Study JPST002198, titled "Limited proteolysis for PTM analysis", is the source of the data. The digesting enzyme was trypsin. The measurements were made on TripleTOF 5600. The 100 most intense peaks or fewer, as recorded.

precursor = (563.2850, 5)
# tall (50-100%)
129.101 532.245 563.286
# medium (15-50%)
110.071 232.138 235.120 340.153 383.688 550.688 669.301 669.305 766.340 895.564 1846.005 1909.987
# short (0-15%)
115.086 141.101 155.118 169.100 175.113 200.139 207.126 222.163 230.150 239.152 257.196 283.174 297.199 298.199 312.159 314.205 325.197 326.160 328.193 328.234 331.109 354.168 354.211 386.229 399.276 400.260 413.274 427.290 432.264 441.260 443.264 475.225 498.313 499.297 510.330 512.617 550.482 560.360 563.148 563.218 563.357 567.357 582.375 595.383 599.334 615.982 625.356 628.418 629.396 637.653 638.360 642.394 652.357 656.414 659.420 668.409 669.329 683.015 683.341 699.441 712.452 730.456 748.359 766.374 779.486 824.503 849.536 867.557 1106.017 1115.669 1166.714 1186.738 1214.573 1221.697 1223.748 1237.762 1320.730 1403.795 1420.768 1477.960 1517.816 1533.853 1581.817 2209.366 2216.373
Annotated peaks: 232.138 -> y2, 475.225 -> y5, 532.245 -> y6, 669.305 -> y7, 766.374 -> y8, 383.688 -> y8²⁺, 340.153 -> y10³⁺, 1214.573 -> y12, 328.193 -> b5²⁺, 1909.987 -> b17, 683.015 -> b18³⁺, 748.359 -> y8-H2O, 326.160 -> b2-NH3, 638.360 -> b5-NH3, 625.356 -> b11-NH3²⁺, 1320.730 -> b12-NH3, 1581.817 -> b14-NH3, 550.482 -> parent-CH4SO⁵⁺, 563.286 -> parent⁵⁺, 110.071 -> imm. H, 550.688 -> parent-CH4SO⁵⁺ isotope
Putative IDs:
1. WRGVRPTVRGTAM[Oxidation]NPVDHPHGGGEGR, good, 90%
Elemental formula: C118H186N44O35S
Calculated mass: 2811.3848 Da
Explained intensity: 37%
Cleavages seen: 9 of 25
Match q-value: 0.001
Protein match: Large ribosomal subunit protein uL2 (rplB, P60424)
Protein positions: 213-238
Order not fixed by the main ion series: W1-R5, P6-N14, P15-V16, G22-E24, G25-R26